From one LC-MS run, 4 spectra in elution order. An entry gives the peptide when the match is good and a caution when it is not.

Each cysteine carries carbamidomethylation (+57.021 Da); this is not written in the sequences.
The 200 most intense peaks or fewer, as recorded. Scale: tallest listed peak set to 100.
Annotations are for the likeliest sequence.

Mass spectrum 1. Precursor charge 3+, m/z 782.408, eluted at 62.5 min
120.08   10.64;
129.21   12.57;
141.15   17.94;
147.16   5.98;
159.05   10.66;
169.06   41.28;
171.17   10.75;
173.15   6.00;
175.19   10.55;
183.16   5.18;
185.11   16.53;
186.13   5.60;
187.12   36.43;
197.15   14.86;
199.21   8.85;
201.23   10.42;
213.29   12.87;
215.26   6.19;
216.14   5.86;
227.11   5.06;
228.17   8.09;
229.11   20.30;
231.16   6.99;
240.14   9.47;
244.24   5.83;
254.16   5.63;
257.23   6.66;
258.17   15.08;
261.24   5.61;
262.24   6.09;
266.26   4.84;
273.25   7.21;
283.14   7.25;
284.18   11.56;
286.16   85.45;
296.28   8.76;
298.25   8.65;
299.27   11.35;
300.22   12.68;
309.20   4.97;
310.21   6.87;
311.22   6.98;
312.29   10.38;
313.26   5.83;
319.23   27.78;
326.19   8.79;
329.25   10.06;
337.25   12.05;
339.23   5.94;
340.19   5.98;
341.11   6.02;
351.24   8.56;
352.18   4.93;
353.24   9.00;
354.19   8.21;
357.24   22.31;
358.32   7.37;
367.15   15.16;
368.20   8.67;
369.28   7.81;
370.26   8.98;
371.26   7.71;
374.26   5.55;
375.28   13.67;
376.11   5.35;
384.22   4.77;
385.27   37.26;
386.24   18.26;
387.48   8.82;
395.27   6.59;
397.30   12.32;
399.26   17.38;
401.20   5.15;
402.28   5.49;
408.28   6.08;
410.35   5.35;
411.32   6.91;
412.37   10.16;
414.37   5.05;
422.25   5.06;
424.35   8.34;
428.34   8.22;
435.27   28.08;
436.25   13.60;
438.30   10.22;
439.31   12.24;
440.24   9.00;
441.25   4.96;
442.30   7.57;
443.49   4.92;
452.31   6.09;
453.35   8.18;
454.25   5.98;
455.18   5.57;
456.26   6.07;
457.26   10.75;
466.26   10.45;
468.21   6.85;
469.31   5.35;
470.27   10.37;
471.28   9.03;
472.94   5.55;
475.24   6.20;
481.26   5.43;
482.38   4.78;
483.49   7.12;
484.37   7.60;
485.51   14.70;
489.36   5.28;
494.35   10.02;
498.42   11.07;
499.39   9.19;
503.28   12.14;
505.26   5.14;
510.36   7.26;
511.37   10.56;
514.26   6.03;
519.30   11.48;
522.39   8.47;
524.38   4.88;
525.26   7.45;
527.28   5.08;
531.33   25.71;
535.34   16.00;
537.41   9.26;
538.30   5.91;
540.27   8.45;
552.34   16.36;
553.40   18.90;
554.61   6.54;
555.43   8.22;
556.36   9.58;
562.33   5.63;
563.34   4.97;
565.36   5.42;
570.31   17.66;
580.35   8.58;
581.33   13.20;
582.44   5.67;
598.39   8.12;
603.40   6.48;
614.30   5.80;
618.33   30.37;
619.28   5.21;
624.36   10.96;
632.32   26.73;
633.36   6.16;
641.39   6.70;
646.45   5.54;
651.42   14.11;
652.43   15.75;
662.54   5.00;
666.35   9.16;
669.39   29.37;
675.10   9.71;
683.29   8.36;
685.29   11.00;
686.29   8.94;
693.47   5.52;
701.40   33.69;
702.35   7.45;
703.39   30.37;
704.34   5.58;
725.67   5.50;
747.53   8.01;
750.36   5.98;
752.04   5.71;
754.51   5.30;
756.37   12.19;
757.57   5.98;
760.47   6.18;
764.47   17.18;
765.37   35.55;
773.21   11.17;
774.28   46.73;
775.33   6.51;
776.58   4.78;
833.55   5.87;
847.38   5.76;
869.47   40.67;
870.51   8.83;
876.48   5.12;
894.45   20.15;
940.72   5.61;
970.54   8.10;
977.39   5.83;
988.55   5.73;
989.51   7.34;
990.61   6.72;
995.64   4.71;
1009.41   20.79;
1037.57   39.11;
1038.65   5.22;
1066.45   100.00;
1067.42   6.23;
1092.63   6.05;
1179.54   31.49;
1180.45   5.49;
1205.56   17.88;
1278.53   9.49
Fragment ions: 120.08 = imm. F | 147.16 = y1 | 229.11 = b2-H2O | 231.16 = y2-NH3 | 457.26 = y4-H2O | 503.28 = b4 | 614.30 = b5-H2O | 632.32 = b5 | 633.36 = b5 13C | 685.29 = b6-H2O | 701.40 = y6 | 702.35 = y6 13C | 703.39 = b14^2 or b6 | 756.37 = b7-H2O | 774.28 = b7 | 775.33 = b7 13C | 869.47 = y8 | 870.51 = y8 13C | 970.54 = b9 | 1037.57 = y10 | 1038.65 = y10 13C
Likeliest peptide: (ac)-FGQQEAAPVVAPAPAPAPEVQTK - 75%
Observed mass: 2344.202 Da

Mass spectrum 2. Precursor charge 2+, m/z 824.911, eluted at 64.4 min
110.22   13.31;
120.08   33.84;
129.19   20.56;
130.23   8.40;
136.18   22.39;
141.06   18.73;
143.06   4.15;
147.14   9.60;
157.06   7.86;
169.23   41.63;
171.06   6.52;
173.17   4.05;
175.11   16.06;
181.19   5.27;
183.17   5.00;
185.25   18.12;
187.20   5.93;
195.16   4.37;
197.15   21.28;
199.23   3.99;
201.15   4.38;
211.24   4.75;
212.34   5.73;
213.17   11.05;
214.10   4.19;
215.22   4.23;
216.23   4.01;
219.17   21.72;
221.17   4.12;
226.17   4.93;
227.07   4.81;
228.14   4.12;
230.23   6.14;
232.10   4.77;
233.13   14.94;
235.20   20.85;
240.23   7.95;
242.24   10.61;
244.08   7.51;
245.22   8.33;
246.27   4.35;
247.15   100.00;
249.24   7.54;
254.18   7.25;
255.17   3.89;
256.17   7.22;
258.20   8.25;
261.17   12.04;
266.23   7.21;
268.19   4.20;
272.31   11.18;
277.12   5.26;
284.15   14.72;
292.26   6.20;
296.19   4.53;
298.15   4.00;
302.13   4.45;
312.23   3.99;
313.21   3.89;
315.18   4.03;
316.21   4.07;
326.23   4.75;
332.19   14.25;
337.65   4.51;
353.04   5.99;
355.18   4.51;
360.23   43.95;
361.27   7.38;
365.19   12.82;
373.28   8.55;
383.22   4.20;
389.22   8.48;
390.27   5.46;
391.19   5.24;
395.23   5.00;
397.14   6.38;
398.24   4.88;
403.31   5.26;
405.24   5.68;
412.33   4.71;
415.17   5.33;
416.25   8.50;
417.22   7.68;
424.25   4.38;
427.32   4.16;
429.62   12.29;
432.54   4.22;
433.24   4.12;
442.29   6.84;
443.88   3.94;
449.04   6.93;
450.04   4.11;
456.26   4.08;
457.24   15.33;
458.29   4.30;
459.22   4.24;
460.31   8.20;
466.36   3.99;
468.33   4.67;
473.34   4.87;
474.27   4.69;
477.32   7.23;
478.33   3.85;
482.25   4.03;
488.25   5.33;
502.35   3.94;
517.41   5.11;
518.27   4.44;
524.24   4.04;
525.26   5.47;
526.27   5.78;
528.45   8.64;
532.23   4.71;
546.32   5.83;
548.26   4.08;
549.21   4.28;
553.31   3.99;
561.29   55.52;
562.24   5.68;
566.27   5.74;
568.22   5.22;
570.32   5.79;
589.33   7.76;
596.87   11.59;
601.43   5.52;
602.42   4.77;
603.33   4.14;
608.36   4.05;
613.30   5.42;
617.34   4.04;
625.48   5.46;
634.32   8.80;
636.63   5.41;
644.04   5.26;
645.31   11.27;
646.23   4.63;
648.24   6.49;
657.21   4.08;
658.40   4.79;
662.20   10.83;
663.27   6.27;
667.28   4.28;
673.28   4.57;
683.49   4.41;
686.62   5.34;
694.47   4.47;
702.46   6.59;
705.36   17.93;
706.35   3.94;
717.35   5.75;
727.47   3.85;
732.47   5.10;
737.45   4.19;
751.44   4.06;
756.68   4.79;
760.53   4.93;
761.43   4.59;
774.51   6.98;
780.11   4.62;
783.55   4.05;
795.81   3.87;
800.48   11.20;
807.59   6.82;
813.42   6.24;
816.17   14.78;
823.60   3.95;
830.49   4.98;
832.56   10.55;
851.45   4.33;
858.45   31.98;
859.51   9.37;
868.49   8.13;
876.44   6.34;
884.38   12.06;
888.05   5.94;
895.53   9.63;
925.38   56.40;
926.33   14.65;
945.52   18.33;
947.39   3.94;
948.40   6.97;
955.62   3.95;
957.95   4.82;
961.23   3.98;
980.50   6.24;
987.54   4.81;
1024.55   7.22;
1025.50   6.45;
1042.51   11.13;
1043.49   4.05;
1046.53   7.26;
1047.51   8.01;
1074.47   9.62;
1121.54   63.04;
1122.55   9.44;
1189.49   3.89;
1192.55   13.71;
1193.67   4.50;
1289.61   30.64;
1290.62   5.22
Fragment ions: 136.18 = imm. Y | 157.06 = y1-H2O | 175.11 = y1 | 219.17 = a2 | 247.15 = b2 | 254.18 = y2-H2O | 272.31 = y2 | 332.19 = a3 | 355.18 = y3-H2O | 360.23 = b3 | 361.27 = b3 13C | 373.28 = y3 | 456.26 = y4-H2O | 457.24 = b4 | 458.29 = b4 13C | 561.29 = y10^2 | 596.87 = y11^2 | 634.32 = y5 | 645.31 = y12^2 | 705.36 = y6 | 816.17 = precursor-H2O^2 | 868.49 = y7 | 925.38 = y8 | 926.33 = y8 13C | 1024.55 = y9 | 1121.54 = y10 | 1122.55 = y10 13C | 1192.55 = y11 | 1193.67 = y11 13C | 1289.61 = y12 | 1290.62 = y12 13C
Likeliest peptide: (+26)-YGLPAPVGYACTTPR - 85%
Modified residues: an acetaldehyde adduct on the N-terminus; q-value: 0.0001; Observed mass: 1647.807 Da

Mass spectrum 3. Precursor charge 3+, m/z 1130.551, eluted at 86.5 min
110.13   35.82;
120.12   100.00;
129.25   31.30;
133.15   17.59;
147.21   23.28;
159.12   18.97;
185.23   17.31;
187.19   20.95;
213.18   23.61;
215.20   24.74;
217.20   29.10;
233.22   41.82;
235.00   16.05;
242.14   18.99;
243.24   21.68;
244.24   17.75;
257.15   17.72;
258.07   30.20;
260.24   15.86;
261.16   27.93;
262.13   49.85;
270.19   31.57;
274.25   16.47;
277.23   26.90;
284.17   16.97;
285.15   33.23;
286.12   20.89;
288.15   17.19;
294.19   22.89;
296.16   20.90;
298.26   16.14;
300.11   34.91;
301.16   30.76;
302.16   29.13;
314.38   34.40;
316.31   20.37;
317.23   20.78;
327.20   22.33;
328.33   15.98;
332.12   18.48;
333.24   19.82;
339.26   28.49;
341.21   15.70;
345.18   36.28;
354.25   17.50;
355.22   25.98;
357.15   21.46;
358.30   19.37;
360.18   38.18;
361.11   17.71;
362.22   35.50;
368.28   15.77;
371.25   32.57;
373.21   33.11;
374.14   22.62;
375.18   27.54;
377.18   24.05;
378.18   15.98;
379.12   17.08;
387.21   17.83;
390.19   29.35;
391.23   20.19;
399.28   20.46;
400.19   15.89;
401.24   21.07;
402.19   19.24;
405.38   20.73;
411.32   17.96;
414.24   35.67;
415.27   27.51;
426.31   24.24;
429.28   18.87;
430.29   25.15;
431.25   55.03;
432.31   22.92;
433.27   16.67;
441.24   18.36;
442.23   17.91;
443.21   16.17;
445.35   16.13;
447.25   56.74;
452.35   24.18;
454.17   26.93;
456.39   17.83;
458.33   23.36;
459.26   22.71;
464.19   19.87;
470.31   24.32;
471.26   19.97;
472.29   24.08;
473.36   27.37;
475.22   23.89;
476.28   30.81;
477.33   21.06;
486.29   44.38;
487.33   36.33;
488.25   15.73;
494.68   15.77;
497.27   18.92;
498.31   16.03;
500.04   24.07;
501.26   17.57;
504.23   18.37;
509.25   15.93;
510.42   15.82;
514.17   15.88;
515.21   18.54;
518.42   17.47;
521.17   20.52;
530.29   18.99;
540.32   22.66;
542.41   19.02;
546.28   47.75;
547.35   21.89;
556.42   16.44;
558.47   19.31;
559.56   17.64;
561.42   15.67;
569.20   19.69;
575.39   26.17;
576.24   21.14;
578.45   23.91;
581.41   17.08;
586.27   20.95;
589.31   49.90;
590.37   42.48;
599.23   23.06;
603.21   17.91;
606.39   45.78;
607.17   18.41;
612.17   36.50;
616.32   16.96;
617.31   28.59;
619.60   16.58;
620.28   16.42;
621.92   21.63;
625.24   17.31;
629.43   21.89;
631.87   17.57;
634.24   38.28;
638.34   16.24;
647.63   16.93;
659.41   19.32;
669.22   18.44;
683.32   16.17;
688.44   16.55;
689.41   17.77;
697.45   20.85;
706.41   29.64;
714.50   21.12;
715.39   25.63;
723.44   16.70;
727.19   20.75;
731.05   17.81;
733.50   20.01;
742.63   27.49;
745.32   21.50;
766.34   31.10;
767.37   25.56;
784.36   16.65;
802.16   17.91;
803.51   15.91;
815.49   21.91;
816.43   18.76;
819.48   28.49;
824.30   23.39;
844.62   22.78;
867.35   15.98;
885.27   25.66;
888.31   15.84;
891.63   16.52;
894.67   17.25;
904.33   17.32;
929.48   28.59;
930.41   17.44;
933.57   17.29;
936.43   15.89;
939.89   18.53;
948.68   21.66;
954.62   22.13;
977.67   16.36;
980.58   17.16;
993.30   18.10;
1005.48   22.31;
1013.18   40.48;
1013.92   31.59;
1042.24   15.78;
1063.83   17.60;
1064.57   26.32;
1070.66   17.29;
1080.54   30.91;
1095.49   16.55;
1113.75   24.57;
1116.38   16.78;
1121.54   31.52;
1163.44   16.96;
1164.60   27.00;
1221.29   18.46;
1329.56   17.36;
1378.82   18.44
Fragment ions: 110.13 = imm. H | 120.12 = imm. F | 147.21 = y1 | 262.13 = b2 | 294.19 = y2 | 377.18 = b3 | 431.25 = y3 | 464.19 = b4 | 521.17 = b5 | 589.31 = y14^3 | 634.24 = b6 | 706.41 = y5 | 733.50 = b7 | 819.48 = y6 | 894.67 = b16^2 | 1005.48 = y8 | 1013.18 = y16^2 | 1164.60 = b11
Likeliest peptide: FNDSGIVGCLTVTPYYNRPTQEGLFQHFK isolated at M+1 - 80%
Observed mass: 3388.631 Da (M+1 peak)

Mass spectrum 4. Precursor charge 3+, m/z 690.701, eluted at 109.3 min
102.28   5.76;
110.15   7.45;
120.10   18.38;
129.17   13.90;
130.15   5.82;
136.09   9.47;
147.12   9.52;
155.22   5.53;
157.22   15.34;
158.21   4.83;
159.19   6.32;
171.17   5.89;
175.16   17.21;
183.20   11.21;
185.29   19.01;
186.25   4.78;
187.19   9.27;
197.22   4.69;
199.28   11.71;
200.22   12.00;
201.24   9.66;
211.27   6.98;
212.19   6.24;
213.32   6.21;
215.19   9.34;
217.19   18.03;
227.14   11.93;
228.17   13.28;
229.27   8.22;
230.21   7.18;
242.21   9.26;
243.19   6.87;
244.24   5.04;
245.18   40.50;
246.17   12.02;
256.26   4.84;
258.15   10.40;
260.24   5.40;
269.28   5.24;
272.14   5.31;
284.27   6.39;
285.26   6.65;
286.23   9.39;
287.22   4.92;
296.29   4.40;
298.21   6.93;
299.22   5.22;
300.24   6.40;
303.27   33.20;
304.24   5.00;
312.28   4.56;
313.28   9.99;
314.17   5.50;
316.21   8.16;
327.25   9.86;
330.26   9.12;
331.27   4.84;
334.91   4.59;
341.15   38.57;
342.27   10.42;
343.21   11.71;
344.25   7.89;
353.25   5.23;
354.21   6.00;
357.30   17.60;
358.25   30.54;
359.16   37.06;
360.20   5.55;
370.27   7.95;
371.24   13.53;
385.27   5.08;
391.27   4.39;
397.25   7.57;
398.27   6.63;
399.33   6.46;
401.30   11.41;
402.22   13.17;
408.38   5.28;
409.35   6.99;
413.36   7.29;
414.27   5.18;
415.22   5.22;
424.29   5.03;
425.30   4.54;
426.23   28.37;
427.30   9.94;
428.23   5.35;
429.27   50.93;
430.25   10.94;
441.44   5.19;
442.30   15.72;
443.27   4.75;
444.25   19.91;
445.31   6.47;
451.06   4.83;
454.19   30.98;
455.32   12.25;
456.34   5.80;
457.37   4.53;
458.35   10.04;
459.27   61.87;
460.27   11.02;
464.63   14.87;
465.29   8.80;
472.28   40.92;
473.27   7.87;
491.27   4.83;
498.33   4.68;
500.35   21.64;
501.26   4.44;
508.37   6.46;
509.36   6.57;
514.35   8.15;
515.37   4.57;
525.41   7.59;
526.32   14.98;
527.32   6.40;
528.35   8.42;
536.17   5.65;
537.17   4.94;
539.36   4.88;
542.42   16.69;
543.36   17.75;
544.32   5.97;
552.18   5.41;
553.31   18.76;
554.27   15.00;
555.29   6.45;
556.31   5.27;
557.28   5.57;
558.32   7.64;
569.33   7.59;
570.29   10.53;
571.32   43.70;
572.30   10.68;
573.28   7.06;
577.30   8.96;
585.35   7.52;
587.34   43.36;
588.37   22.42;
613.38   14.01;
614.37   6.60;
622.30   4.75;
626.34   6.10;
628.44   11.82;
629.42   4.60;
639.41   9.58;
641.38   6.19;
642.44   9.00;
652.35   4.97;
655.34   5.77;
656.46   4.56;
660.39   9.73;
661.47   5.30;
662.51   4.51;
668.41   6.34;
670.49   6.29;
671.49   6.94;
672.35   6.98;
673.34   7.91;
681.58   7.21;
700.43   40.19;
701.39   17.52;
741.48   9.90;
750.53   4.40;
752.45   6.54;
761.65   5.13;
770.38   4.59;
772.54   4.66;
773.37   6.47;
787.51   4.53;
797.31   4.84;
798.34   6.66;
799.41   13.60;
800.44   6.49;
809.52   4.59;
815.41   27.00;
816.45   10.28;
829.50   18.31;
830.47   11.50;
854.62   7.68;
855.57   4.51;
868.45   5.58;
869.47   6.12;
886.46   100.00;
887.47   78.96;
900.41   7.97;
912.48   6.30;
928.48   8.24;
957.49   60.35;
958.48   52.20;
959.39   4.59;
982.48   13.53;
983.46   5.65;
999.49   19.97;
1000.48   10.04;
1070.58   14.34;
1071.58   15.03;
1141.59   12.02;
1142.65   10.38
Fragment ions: 120.10 = imm. F | 175.16 = y1 | 228.17 = y2-H2O | 245.18 = b2 | 246.17 = y2 | 303.27 = y3 | 341.15 = b3-H2O | 359.16 = b3 | 360.20 = b3 13C | 402.22 = y4 | 442.30 = y5-NH3 | 443.27 = y5-NH3 13C | 454.19 = b4-H2O | 455.32 = b4-H2O 13C | 459.27 = y5 | 460.27 = y5 13C | 472.28 = b4 | 473.27 = b4 13C | 553.31 = b5-H2O | 570.29 = y6-NH3 | 571.32 = b5 or y12^2 | 587.34 = y6 | 588.37 = y6 13C | 668.41 = b6 | 700.43 = y7 | 799.41 = y16^2 | 815.41 = b7 | 816.45 = b7 13C | 829.50 = y8 | 830.47 = y8 13C | 886.46 = y9 | 928.48 = b8 | 957.49 = y10 | 982.48 = b9-NH3 | 983.46 = b9-NH3 13C | 999.49 = b9 | 1000.48 = b9 13C | 1070.58 = y11 | 1141.59 = y12 | 1142.65 = y12 13C
Likeliest peptide: EDNLVPFIAIAGEIQGVGAR isolated at M+1 - 50%; or EDNLVPFIAIAGEIQ(deam)GVGAR - 10%
The extra dalton could be deamidation or an isotope peak.
Observed mass: 2069.081 Da (M+1 peak)

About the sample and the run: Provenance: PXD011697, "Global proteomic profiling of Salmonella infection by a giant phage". Sampled organism(s): Salmonella phage SPN3US. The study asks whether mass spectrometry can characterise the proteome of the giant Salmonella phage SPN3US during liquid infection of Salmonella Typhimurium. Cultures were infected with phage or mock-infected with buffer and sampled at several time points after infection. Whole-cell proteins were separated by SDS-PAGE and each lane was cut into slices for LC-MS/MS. The sample: material: cells; medium: M9CA medium with glucose. The digesting enzyme was trypsin. The mass spectrometer was Orbitrap Fusion Lumos. Fragment masses are of low resolution, good to about 0.5 m/z.